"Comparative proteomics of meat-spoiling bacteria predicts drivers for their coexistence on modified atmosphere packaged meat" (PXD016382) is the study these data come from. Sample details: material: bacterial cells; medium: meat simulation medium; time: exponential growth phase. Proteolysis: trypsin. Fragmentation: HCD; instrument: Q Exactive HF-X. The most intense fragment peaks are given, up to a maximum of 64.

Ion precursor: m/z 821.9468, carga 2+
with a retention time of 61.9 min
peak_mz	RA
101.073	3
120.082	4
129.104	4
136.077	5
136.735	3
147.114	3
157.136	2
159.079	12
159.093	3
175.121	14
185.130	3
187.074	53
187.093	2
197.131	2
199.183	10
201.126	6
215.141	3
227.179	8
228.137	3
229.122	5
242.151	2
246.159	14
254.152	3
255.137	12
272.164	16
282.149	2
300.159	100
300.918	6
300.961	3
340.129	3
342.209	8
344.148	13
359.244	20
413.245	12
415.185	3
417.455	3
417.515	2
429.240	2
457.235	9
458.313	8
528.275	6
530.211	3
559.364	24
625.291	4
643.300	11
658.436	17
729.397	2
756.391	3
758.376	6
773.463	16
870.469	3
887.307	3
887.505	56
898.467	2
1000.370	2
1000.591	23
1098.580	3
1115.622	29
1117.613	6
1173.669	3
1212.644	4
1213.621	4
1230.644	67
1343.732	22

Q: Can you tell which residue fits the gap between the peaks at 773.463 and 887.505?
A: It works out to 114.042, which fits asparagine (N) (residue mass 114.043).

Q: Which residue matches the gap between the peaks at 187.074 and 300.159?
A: The difference is 113.085, which corresponds to leucine or isoleucine (L/I), residue mass 113.084.

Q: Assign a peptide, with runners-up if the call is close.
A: DALLDDINDVTVLAR
Confidence in the match: near certain, 99%

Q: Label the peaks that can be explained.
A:
ion	m/z
b3+	300.159
y11+	1230.644
y8+	887.505
b2+	187.074
y10+	1115.622
y5+	559.364
y9+	1000.591
y12+	1343.732
y3+	359.244
y6+	658.436
y7+	773.463
a3+	272.164
y2+	246.159
y1+	175.121
internal LDD	344.148
a2+	159.079
b4+	413.245
b6+	643.300
internal LL-CO	199.183
internal LLDD	457.235
internal LLD	342.209
y4+	458.313
internal LL	227.179
internal VT	201.126
b5+	528.275
internal LD	229.122
b6-H2O+	625.291
y11-NH3+	1213.621
y11-H2O+	1212.644
b7+	756.391
internal AL	185.130
internal IN	228.137
b3-H2O+	282.149
internal AL-CO	157.136

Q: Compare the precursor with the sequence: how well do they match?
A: +13.2 ppm, based on a calculated m/z of 821.9360.

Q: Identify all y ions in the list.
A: y1, y2, y3, y4, y5, y6, y7, y8, y9, y10, y11 and y12.